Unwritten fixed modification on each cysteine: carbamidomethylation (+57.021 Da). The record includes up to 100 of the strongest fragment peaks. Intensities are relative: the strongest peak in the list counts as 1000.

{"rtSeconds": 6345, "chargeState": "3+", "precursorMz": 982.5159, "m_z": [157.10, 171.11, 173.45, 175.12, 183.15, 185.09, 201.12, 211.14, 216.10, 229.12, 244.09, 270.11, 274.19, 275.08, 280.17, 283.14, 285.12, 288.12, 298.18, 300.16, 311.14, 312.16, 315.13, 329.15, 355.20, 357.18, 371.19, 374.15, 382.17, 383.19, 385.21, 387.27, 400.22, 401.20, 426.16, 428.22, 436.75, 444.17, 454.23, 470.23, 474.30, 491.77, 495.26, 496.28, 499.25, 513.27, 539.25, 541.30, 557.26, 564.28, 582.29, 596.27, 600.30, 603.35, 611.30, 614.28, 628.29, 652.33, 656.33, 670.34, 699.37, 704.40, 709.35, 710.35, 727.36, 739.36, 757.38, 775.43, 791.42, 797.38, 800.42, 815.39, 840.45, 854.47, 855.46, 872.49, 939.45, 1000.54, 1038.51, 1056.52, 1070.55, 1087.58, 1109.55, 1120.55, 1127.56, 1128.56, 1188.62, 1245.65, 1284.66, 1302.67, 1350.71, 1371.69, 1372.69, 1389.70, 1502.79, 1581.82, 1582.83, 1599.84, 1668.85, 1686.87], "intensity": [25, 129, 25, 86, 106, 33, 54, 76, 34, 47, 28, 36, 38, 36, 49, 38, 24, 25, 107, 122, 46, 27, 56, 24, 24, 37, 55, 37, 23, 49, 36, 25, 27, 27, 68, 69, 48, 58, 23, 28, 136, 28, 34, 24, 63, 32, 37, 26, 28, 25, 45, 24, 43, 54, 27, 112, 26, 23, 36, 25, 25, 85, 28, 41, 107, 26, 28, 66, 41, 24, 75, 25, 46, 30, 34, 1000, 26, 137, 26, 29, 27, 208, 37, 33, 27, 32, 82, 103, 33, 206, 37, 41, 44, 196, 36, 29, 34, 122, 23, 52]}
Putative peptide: not identified
Precursor neutral mass: 2944.526 Da

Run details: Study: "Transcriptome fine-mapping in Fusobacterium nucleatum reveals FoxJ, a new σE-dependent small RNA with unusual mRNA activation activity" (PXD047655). Source species: Fusobacterium nucleatum subsp. nucleatum ATCC 23726. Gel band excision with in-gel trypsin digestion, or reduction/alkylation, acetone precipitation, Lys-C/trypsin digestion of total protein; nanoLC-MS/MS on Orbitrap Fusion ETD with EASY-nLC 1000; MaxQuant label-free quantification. Recorded for this sample: strain: ATCC 23726; material: cells; genome: NZ_CP028109.1. Cleavage enzyme: trypsin. The mass spectrometer used was Orbitrap Fusion, with HCD as the fragmentation method.